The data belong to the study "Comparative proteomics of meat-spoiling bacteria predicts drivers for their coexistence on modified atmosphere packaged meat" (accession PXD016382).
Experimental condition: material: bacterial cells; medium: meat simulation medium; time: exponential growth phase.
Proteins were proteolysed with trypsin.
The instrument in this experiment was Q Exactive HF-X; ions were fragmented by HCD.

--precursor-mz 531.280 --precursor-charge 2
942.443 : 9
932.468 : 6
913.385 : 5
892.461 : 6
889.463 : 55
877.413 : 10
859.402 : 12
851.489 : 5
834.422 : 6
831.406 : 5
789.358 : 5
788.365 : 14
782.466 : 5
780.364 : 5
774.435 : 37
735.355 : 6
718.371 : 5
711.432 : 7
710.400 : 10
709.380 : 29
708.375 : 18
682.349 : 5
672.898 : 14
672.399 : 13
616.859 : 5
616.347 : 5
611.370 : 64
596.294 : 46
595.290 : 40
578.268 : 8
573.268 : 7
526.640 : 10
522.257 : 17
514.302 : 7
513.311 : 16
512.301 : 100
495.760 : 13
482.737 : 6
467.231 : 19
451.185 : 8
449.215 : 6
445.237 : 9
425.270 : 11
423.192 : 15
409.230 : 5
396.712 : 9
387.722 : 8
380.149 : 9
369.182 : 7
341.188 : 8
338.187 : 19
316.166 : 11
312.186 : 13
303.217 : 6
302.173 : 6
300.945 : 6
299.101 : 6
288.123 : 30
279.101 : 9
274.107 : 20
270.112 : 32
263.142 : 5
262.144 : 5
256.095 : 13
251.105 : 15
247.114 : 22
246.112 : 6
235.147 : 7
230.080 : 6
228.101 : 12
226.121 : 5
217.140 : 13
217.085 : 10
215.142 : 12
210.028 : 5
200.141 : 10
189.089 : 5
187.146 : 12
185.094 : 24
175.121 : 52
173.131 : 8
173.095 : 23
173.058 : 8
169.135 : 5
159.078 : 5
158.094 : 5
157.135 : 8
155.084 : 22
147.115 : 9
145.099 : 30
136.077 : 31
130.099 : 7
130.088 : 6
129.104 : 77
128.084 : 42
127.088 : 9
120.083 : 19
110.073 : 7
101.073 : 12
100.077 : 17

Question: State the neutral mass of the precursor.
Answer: 1060.545 Da, calculated as (m/z − 1.00728) × 2.

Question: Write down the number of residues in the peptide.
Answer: It has 9 residues.

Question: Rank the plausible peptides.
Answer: ATDYVSIHR
Certainty: 0.99

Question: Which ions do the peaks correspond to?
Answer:
175.121  y1
425.270  y3
512.301  y4
611.370  y5
774.435  y6
387.722  y6(2+)
889.463  y7
445.237  y7(2+)
495.760  y8(2+)
173.095  b2
288.123  b3
451.185  b4
158.094  y1-NH3
155.084  b2-H2O
270.112  b3-H2O
145.099  a2
423.192  a4
338.187  internal SIH
380.149  internal TDY
110.073  imm(H)
136.077  imm(Y)

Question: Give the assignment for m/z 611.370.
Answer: The ion y5 accounts for m/z 611.370: the last 5 residues (VSIHR), charge 1+.

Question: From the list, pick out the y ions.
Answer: y1, y3, y4, y5, y6, y7 and y8.

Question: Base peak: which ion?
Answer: m/z: 512.301 | Ion: y4 | Description: the last 4 residues (SIHR), charge 1+

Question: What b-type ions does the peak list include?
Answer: b2, b3 and b4.